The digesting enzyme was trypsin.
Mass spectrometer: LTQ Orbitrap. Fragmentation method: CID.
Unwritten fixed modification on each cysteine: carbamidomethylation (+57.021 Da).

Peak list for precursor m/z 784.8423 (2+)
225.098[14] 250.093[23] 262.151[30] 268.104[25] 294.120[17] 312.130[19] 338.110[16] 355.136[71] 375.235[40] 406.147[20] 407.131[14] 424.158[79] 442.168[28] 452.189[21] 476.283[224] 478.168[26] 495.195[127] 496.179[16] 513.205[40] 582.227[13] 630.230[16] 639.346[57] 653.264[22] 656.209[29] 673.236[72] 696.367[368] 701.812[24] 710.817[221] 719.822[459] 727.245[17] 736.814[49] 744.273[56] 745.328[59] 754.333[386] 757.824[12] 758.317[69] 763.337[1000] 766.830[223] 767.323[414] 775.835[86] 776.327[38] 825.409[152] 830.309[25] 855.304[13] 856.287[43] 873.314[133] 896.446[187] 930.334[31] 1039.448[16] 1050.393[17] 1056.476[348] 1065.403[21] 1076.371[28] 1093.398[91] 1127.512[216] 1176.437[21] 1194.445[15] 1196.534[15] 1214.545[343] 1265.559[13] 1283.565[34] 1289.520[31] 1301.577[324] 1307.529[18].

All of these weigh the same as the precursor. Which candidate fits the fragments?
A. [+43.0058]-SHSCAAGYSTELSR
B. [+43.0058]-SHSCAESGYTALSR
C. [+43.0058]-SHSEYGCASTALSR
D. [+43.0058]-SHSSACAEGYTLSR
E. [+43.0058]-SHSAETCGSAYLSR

Chosen: D ([+43.0058]-SHSSACAEGYTLSR).

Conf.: high, 90%
Ions assigned: int. HS 225.098, b2-H2O 250.093, y2 262.151, b2 268.104, int. HSS-H2O 294.120, int. HSS 312.130, b3 355.136, y3 375.235, b4-H2O 424.158, b4 442.168, y4 476.283, b5-H2O 495.195, b5 513.205, y5 639.346, b6 673.236, y6 696.367, y13-H2O++ 710.817, y13++ 719.822, b7 744.273, p-H2O++ 775.835, p-NH3++ 776.327, y7 825.409, b8-H2O 855.304, b8 873.314, y8 896.446, b9 930.334, y9-NH3 1039.448, y9 1056.476, a10 1065.403, b10 1093.398, y10 1127.512, b11-H2O 1176.437, b11 1194.445, y11-H2O 1196.534, y11 1214.545, y12-H2O 1283.565, b12-H2O 1289.520, y12 1301.577, b12 1307.529